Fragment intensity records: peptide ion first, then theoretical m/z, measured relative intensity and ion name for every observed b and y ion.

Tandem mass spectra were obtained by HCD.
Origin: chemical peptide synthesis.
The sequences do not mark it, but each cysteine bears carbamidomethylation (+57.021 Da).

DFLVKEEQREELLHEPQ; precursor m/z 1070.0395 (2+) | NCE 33
147.076 380 y1
244.129 999 y2
263.103 350 b2
373.172 40 y3
376.187 300 b3
475.255 50 b4
510.231 130 y4
573.301 190 b9²⁺
623.315 20 y5
702.344 70 b11²⁺
732.393 30 b6
736.399 20 y6
758.886 60 b12²⁺
815.428 70 b13²⁺
861.435 70 b7
882.450 20 y14²⁺
883.957 240 b14²⁺
948.479 420 b15²⁺
997.005 40 b16²⁺
1274.638 20 b10
1278.644 20 y10
1403.680 30 b11
1536.729 20 y12
1629.848 30 b13

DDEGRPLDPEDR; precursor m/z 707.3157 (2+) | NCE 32
175.119 180 y1
231.061 30 b2
290.146 180 y2
421.206 20 y7²⁺
498.225 20 b9²⁺
516.241 999 y4
527.767 90 y9²⁺
573.226 70 b5
592.289 190 y10²⁺
631.268 10 y5
649.802 140 y11²⁺
783.363 70 b7
841.405 120 y7
898.390 749 b8
1124.485 60 b10
1239.512 60 b11

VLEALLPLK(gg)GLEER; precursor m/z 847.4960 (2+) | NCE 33
175.119 30 y1
213.160 90 b2
304.162 20 y2
342.202 80 b3
413.239 160 b4
433.204 10 y3
526.324 140 b5
528.296 120 y8²⁺
584.838 30 y9²⁺
603.310 70 y5
639.408 30 b6
845.448 40 y6
958.532 20 y7
1055.584 999 y8
1168.668 260 y9
1281.753 90 y10
1352.790 50 y11
1481.832 40 y12